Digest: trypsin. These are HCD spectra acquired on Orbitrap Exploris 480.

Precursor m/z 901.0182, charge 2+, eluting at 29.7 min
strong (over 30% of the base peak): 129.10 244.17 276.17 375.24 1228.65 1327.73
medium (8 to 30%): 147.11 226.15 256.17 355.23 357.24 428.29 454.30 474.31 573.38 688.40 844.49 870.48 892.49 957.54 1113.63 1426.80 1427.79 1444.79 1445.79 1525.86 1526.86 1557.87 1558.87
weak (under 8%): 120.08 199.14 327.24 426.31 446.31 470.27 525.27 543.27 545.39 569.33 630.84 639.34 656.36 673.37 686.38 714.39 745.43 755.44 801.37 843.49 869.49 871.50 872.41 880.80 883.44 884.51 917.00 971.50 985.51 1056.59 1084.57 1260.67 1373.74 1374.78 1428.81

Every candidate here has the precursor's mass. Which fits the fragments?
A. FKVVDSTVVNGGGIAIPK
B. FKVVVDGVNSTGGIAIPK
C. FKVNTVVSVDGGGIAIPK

B (FKVVVDGVNSTGGIAIPK).

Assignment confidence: near certain
Peak assignments: imm F 120.08; y1-H2O 129.10; y1 147.11; int(VV) 199.14; y2-H2O 226.15; y2 244.17; b2 276.17; int(KVV) 327.24; int(GIAI) 355.23; b3 375.24; y4 428.29; a4 446.31; y10-H2O^2+ 470.27; b4 474.31; a5 545.39; b5 573.38; b13^2+ 630.84; b6 688.40; b15-NH3^2+ 714.39; b7 745.43; y9 843.49; b8 844.49; precursor-NH3^2+ 892.49; y10 957.54; y11 1056.59; y12 1113.63; y13 1228.65; b13 1260.67; y14 1327.73; b14 1373.74; y15 1426.80; b15 1444.79; b15 isotope 1445.79; y16 1525.86; y16 isotope 1526.86; b16 1557.87; b16 isotope 1558.87